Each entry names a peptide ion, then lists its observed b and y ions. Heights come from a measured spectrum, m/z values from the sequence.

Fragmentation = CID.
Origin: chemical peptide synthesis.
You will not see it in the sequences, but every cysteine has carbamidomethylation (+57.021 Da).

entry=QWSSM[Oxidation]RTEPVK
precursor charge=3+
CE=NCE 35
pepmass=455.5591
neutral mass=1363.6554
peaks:
147.113 = 9 y1; 172.121 = 1 y3^2; 246.181 = 1 y2
287.166 = 3 y5^2; 315.145 = 4 b2; 343.234 = 28 y3
365.216 = 14 y6^2; 402.177 = 1 b3; 438.734 = 25 y7^2
447.200 = 7 b7^2; 472.277 = 4 y4; 482.250 = 87 y8^2
489.209 = 2 b4; 511.722 = 2 b8^2; 525.766 = 100 y9^2
560.248 = 2 b9^2; 573.324 = 4 y5; 609.782 = 14 b10^2
618.806 = 7 y10^2; 729.425 = 1 y6; 792.346 = 1 b6
876.461 = 1 y7; 893.393 = 1 b7; 1022.436 = 1 b8

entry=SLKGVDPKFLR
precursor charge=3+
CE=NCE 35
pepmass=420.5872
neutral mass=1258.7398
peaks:
175.119 = 1 y1; 201.123 = 1 b2; 218.139 = 1 y3^2
243.158 = 1 b5^2; 282.187 = 1 y4^2; 288.203 = 1 y2
300.671 = 1 b6^2; 329.218 = 1 b3; 330.713 = 100 y5^2
349.198 = 1 b7^2; 386.240 = 1 b4; 388.227 = 1 y6^2
413.245 = 1 b8^2; 435.271 = 3 y3; 466.272 = 1 y8^2
485.308 = 1 b5; 486.779 = 1 b9^2; 530.319 = 1 y9^2
543.321 = 1 b10^2; 563.366 = 1 y4; 586.861 = 1 y10^2
600.335 = 36 b6; 660.419 = 1 y5; 697.388 = 1 b7
825.483 = 1 b8

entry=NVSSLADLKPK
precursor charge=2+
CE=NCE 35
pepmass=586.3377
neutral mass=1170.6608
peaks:
214.119 = 18 b2; 244.166 = 19 y2; 301.151 = 4 b3
336.208 = 1 y6^2; 372.261 = 9 y3; 388.183 = 2 b4
392.750 = 2 y7^2; 436.266 = 1 y8^2; 464.759 = 1 b9^2
479.782 = 49 y9^2; 485.345 = 32 y4; 501.267 = 4 b5
513.285 = 1 b10^2; 529.316 = 11 y10^2; 572.304 = 8 b6
600.372 = 13 y5; 671.409 = 34 y6; 687.331 = 17 b7
784.493 = 18 y7; 800.415 = 11 b8; 871.525 = 23 y8
928.510 = 7 b9; 958.557 = 100 y9; 1025.563 = 1 b10
1057.625 = 1 y10

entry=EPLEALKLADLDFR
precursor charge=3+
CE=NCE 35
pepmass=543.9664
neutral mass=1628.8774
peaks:
175.119 = 1 y1; 219.111 = 1 y3^2; 227.103 = 1 b2
275.653 = 5 y4^2; 322.187 = 34 y2; 333.166 = 12 y5^2
340.187 = 1 b3; 368.685 = 14 y6^2; 391.226 = 1 b7^2
425.227 = 14 y7^2; 437.214 = 53 y3; 483.287 = 3 b9^2
489.274 = 53 y8^2; 540.266 = 1 b5; 550.298 = 23 y4
581.335 = 45 y10^2; 597.342 = 1 b11^2; 645.856 = 35 y11^2
653.350 = 1 b6; 654.856 = 15 b12^2; 665.325 = 100 y5
702.398 = 23 y12^2; 728.390 = 1 b13^2; 736.362 = 30 y6
781.445 = 1 b7; 849.446 = 11 y7; 894.529 = 1 b8
965.567 = 1 b9; 977.541 = 1 y8; 1080.594 = 1 b10
1290.705 = 1 y11

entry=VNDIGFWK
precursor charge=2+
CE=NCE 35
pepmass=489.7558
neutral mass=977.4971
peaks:
147.113 = 2 y1; 214.119 = 24 b2; 269.145 = 1 y4^2
329.146 = 31 b3; 333.192 = 16 y2; 383.200 = 2 y6^2
440.222 = 3 y7^2; 442.230 = 17 b4; 480.261 = 20 y3
499.251 = 2 b5; 537.282 = 100 y4; 646.320 = 7 b6
650.366 = 32 y5; 765.393 = 99 y6; 832.399 = 4 b7
879.436 = 31 y7

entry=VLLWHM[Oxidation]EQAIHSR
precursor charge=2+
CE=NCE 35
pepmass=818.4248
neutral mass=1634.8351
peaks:
262.151 = 10 y2; 326.244 = 10 b3; 356.198 = 1 y6^2
399.210 = 50 y3; 463.234 = 1 b7^2; 494.237 = 3 y8^2
512.294 = 32 y4; 512.323 = 32 b4; 527.263 = 1 b8^2
562.767 = 55 y9^2; 562.781 = 55 b9^2; 583.331 = 29 y5
619.324 = 1 b10^2; 649.382 = 37 b5; 655.807 = 86 y10^2
711.390 = 31 y6; 712.349 = 95 y11^2; 731.369 = 2 b12^2
768.891 = 24 y12^2; 796.417 = 26 b6; 840.432 = 43 y7
925.460 = 18 b7; 987.468 = 62 y8; 1053.519 = 17 b8
1124.527 = 100 y9; 1124.556 = 100 b9; 1237.640 = 39 b10
1310.606 = 22 y10; 1374.699 = 18 b11; 1423.690 = 5 y11
1461.731 = 6 b12

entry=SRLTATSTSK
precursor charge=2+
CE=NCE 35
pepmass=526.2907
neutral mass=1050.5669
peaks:
234.145 = 35 y2; 244.140 = 15 b2; 262.140 = 3 y5^2
265.158 = 2 b5^2; 297.658 = 3 y6^2; 315.682 = 6 b6^2
335.193 = 22 y3; 348.182 = 2 y7^2; 357.224 = 8 b3
359.198 = 4 b7^2; 409.722 = 6 b8^2; 422.225 = 20 y4
453.238 = 14 b9^2; 458.272 = 15 b4; 482.775 = 22 y9^2
523.272 = 1 y5; 529.309 = 3 b5; 594.309 = 12 y6
630.357 = 29 b6; 695.357 = 18 y7; 717.389 = 31 b7
808.441 = 42 y8; 818.437 = 77 b8; 905.469 = 100 b9
964.542 = 5 y9

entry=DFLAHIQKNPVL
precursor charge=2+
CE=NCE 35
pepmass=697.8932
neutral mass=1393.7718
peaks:
231.170 = 1 y2; 263.103 = 4 b2; 328.223 = 11 y3
349.187 = 1 b6^2; 376.187 = 4 b3; 406.255 = 1 y7^2
413.216 = 1 b7^2; 442.266 = 5 y4; 447.224 = 2 b4
474.785 = 6 y8^2; 477.264 = 2 b8^2; 510.303 = 4 y9^2
534.285 = 6 b9^2; 570.361 = 7 y5; 582.812 = 13 b10^2
584.283 = 14 b5; 632.346 = 100 b11^2; 640.380 = 11 y11^2
811.504 = 8 y7; 825.425 = 21 b7; 948.562 = 8 y8
953.520 = 13 b8; 1019.600 = 3 y9; 1067.563 = 16 b9
1132.684 = 1 y10; 1164.616 = 1 b10; 1263.684 = 1 b11
1279.752 = 1 y11

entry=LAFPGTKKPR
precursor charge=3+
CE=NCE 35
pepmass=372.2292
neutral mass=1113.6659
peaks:
136.589 = 1 y2^2; 175.119 = 1 y1; 185.128 = 19 b2
200.637 = 1 y3^2; 272.172 = 1 y2; 315.208 = 1 y5^2
332.197 = 2 b3; 343.719 = 2 y6^2; 358.211 = 1 b7^2
392.245 = 31 y7^2; 400.267 = 1 y3; 422.258 = 1 b8^2
486.271 = 1 b5; 501.298 = 100 y9^2; 528.362 = 1 y4
587.319 = 1 b6; 629.409 = 1 y5; 686.431 = 1 y6
715.414 = 1 b7; 783.484 = 1 y7; 843.509 = 1 b8

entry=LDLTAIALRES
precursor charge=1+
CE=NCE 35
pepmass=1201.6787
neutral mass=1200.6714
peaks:
342.202 = 1 b3; 391.194 = 1 y3; 443.250 = 1 b4
504.278 = 1 y4; 514.287 = 1 b5; 575.315 = 1 y5
627.371 = 1 b6; 688.399 = 1 y6; 698.408 = 2 b7
759.436 = 1 y7; 811.492 = 1 b8; 860.484 = 1 y8
967.594 = 7 b9; 973.568 = 100 y9; 1088.595 = 1 y10
1096.636 = 14 b10

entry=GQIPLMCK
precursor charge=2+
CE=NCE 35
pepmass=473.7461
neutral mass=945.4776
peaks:
147.113 = 5 y1; 186.087 = 35 b2; 276.138 = 1 y4^2
299.171 = 37 b3; 307.143 = 2 y2; 324.664 = 1 y5^2
381.206 = 3 y6^2; 396.224 = 1 b4; 438.184 = 3 y3
445.235 = 2 y7^2; 509.308 = 1 b5; 551.268 = 1 y4
640.349 = 2 b6; 648.321 = 100 y5; 761.405 = 22 y6
800.379 = 2 b7; 889.463 = 1 y7

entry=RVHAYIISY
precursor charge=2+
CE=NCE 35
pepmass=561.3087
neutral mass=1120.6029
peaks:
182.081 = 13 y1; 232.640 = 1 b4^2; 256.177 = 1 b2
269.113 = 56 y2; 314.172 = 10 b5^2; 370.714 = 45 b6^2
382.197 = 15 y3; 393.236 = 8 b3; 427.256 = 60 b7^2
464.273 = 10 b4; 470.772 = 100 b8^2; 483.258 = 1 y8^2
495.281 = 7 y4; 627.336 = 31 b5; 658.345 = 3 y5
729.382 = 2 y6; 740.420 = 70 b6; 853.504 = 89 b7
866.441 = 2 y7; 940.536 = 7 b8; 965.509 = 1 y8

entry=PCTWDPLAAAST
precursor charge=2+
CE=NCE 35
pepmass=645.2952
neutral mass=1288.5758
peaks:
207.098 = 11 y2; 258.091 = 6 b2; 278.135 = 19 y3
349.172 = 19 y4; 359.138 = 6 b3; 420.209 = 16 y5
533.293 = 16 y6; 545.218 = 36 b4; 630.346 = 90 y7
660.245 = 50 b5; 745.373 = 26 y8; 757.297 = 11 b6
870.381 = 42 b7; 931.452 = 9 y9; 941.419 = 86 b8
1012.456 = 100 b9; 1032.500 = 12 y10; 1083.493 = 78 b10
1170.525 = 4 b11; 1192.530 = 4 y11

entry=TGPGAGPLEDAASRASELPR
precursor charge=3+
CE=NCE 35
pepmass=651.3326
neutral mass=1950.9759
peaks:
256.129 = 1 b3; 272.172 = 1 y2; 301.169 = 1 y5^2
313.151 = 2 b4; 384.188 = 10 b5; 385.256 = 5 y3
441.209 = 2 b6; 458.254 = 1 y8^2; 493.773 = 1 y9^2
514.298 = 1 y4; 529.291 = 8 y10^2; 538.262 = 1 b7
586.805 = 3 y11^2; 601.330 = 1 y5; 640.815 = 1 b14^2
672.367 = 1 y6; 707.868 = 1 y13^2; 719.850 = 1 b16^2
756.394 = 33 y14^2; 780.389 = 1 b9; 784.905 = 100 y15^2
820.424 = 16 y16^2; 828.469 = 1 y7; 848.934 = 16 y17^2
895.416 = 2 b10; 897.461 = 11 y18^2; 915.501 = 1 y8
925.971 = 1 y19^2; 986.538 = 1 y9; 1037.490 = 1 b12
1057.575 = 1 y10; 1124.522 = 1 b13; 1280.623 = 1 b14
1301.644 = 1 y12; 1351.660 = 1 b15